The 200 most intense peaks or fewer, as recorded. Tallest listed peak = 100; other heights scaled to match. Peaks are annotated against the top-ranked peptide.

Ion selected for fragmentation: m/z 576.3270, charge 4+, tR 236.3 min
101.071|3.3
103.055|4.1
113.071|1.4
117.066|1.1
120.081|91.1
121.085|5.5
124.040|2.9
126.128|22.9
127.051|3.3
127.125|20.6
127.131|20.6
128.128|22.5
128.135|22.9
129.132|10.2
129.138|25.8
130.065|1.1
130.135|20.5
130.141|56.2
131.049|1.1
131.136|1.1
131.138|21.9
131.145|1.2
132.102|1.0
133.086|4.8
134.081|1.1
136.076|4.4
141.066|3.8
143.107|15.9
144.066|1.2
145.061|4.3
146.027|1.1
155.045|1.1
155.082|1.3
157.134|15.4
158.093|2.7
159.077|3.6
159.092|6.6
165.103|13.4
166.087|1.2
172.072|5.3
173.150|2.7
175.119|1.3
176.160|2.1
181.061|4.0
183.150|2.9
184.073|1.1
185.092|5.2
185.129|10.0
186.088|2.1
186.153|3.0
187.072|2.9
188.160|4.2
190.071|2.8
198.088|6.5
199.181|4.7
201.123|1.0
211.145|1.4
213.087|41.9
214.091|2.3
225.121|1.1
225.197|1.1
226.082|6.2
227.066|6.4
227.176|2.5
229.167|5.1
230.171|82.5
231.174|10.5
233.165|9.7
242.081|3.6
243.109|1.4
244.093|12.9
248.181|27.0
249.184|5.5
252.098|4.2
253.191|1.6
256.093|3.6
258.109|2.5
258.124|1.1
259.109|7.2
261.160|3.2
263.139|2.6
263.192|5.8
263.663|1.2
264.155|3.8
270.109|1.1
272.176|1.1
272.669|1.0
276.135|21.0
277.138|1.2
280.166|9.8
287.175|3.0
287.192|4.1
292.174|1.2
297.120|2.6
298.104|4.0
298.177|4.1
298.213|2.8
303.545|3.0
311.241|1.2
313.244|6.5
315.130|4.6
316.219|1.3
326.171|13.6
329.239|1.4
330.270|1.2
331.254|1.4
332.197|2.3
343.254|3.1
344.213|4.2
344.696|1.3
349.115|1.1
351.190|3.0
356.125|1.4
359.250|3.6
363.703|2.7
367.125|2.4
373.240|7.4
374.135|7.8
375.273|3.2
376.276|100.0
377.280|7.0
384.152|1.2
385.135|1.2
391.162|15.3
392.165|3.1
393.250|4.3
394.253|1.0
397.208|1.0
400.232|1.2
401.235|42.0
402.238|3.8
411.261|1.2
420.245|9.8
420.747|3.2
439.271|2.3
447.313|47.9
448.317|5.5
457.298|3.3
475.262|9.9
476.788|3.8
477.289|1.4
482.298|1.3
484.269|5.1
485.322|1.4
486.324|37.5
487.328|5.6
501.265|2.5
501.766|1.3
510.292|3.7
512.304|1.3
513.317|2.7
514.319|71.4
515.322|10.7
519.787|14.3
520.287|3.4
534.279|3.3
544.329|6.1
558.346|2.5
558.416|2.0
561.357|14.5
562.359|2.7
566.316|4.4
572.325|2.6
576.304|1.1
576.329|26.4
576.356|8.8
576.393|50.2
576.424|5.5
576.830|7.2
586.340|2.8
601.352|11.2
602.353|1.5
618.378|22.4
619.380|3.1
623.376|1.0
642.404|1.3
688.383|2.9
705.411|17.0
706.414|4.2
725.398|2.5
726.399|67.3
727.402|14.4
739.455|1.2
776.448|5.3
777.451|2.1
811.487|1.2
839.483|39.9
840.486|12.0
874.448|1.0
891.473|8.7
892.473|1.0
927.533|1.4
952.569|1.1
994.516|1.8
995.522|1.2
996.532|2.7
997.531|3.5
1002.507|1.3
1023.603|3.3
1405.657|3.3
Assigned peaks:
376.276: y(1)
447.313: y(2)
561.357: y(3)
618.378: y(4)
705.411: y(5)
776.448: y(6)
891.473: y(7)
287.192: b(1)
344.213: b(2)
401.235: b(3)
514.319: b(4)
726.399: b(6)
839.483: b(7)
952.569: b(8)
1023.603: b(9)
359.250: y(1)-17
544.329: y(3)-17
272.669: y(3)-17^2+
601.352: y(4)-17
688.383: y(5)-17
344.696: y(5)-17^2+
874.448: y(7)-17
1002.507: y(8)-17
501.265: y(8)-18^2+
316.219: a(2)
373.240: a(3)
486.324: a(4)
811.487: a(7)
576.329: precursor^4+
117.066: int SG-28
127.051: int SG-18
141.066: int AS-18
145.061: int SG
157.134: int IA-28
158.093: int NA-28
159.077: int AS
172.072: int GN
183.150: int IP-28
185.092: int PD-28
185.129: int IA
186.088: int NA
187.072: int DA
199.181: int LI-28
211.145: int IP
213.087: int PD
227.176: int LI
233.165: int IF-28
243.109: int GNA
244.093: int QD
261.160: int IF
276.135: int FQ
298.213: int LIA
315.130: int QDA
326.171: int IPD
332.197: int AIF
391.162: int FQD
510.292: int PDLIA
623.376: int PDLIAI
101.071: imm. Q
120.081: imm. F
230.171: cleaved tag
126.128: reporter
127.125: reporter
127.131: reporter
128.128: reporter
128.135: reporter
129.132: reporter
129.138: reporter
130.135: reporter
130.141: reporter
131.136: reporter
131.138: reporter
131.145: reporter
121.085: imm. F isotope
214.091: int PD isotope
231.174: cleaved tag isotope
277.138: int FQ isotope
377.280: y(1) isotope
392.165: int FQD isotope
402.238: b(3) isotope
448.317: y(2) isotope
487.328: a(4) isotope
501.766: y(8)-18^2+ isotope
515.322: b(4) isotope
562.359: y(3) isotope
602.353: y(4)-17 isotope
619.380: y(4) isotope
706.414: y(5) isotope
727.402: b(6) isotope
777.451: y(6) isotope
840.486: b(7) isotope
892.473: y(7) isotope
Top hit: [+229.1629]-GGGIPDLIAIFQDASGNAK[+229.1629] [99%]
Mods: a TMT 6/10/11-plex tag on the N-terminus and a TMT 6/10/11-plex tag on K19
Calculated monoisotopic mass: 2301.2734 Da
Precursor mass error: +2.4 ppm
Explained intensity: 75%
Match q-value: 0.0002
Order not shown by the fragments: P5-D6, I10-Q12

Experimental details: The protease here was trypsin. The instrument was Q Exactive HF, and the fragmentation method was HCD.